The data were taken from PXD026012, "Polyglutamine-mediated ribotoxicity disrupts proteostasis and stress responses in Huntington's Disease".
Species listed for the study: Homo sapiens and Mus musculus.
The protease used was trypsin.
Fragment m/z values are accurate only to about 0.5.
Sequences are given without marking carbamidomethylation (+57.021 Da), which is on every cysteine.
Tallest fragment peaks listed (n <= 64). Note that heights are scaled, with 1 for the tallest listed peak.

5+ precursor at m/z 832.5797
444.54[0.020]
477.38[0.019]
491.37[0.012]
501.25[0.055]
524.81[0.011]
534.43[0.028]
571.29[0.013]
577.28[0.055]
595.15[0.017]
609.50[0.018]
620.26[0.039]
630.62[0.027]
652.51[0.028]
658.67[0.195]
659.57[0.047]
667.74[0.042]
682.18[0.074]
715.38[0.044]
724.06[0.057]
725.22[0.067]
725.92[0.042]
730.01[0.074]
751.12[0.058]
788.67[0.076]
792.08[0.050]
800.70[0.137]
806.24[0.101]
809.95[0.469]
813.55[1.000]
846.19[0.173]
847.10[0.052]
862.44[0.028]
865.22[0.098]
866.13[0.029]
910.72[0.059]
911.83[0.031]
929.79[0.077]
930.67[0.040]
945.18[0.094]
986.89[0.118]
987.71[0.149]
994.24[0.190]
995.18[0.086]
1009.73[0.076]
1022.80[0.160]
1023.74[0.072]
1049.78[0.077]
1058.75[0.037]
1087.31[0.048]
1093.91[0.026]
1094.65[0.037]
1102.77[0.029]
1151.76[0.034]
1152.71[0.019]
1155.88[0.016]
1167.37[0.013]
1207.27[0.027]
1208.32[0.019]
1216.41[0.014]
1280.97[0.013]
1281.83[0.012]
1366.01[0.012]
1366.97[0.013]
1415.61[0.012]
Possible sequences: {"CGSGPVHISGQHLVAVEEDAES(ph)EDEEEEDVKLLSISGK": "50%", "CGSGPVHISGQHLVAVEEDAESEDEEEEDVKLLS(ph)ISGK": "20%", "CGSGPVHISGQHLVAVEEDAESEDEEEEDVKLLSIS(ph)GK": "15%", "other": "15%"}
The doubt is over which residue is modified.
Species: Homo sapiens | Observed mass: 4157.862 Da
Peak labels, assuming the first:
444.54[0.020] = unassigned
477.38[0.019] = unassigned
491.37[0.012] = unassigned
501.25[0.055] = unassigned
524.81[0.011] = unassigned
534.43[0.028] = unassigned
571.29[0.013] = unassigned
577.28[0.055] = unassigned
595.15[0.017] = unassigned
609.50[0.018] = unassigned
620.26[0.039] = unassigned
630.62[0.027] = unassigned
652.51[0.028] = unassigned
658.67[0.195] = b19+++
659.57[0.047] = unassigned
667.74[0.042] = unassigned
682.18[0.074] = unassigned
715.38[0.044] = unassigned
724.06[0.057] = unassigned
725.22[0.067] = unassigned
725.92[0.042] = unassigned
730.01[0.074] = unassigned
751.12[0.058] = unassigned
788.67[0.076] = unassigned
792.08[0.050] = unassigned
800.70[0.137] = b16++
806.24[0.101] = unassigned
809.95[0.469] = unassigned
813.55[1.000] = unassigned
846.19[0.173] = y15++
847.10[0.052] = unassigned
862.44[0.028] = unassigned
865.22[0.098] = b17++
866.13[0.029] = unassigned
910.72[0.059] = unassigned
911.83[0.031] = unassigned
929.79[0.077] = unassigned
930.67[0.040] = unassigned
945.18[0.094] = y17-H3PO4++
986.89[0.118] = b19++
987.71[0.149] = unassigned
994.24[0.190] = y17++
995.18[0.086] = unassigned
1009.73[0.076] = y18-H3PO4++
1022.80[0.160] = b20++
1023.74[0.072] = unassigned
1049.78[0.077] = unassigned
1058.75[0.037] = unassigned
1087.31[0.048] = unassigned
1093.91[0.026] = y19++
1094.65[0.037] = unassigned
1102.77[0.029] = y20-H3PO4++
1151.76[0.034] = y20++
1152.71[0.019] = unassigned
1155.88[0.016] = unassigned
1167.37[0.013] = unassigned
1207.27[0.027] = unassigned
1208.32[0.019] = unassigned
1216.41[0.014] = unassigned
1280.97[0.013] = unassigned
1281.83[0.012] = unassigned
1366.01[0.012] = unassigned
1366.97[0.013] = unassigned
1415.61[0.012] = unassigned